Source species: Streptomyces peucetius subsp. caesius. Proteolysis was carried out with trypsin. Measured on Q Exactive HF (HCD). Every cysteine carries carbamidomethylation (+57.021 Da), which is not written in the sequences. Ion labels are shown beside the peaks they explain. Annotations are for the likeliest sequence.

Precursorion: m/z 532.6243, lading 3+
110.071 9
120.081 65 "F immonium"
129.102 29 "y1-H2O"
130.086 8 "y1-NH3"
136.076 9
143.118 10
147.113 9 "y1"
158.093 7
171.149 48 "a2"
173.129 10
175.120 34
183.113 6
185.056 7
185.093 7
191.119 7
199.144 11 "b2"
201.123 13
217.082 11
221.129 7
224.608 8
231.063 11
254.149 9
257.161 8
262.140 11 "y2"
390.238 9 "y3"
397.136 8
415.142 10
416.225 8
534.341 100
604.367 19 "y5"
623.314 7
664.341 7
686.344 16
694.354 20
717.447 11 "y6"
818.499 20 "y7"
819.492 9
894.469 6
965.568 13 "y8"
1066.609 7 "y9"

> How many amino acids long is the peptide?
Residues: 14.

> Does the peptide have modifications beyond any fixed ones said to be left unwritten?
The answer is no.

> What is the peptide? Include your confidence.
VVDDTTFTITLKDK (99%)

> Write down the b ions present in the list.
b2.

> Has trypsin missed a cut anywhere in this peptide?
It contains 1, located after K12.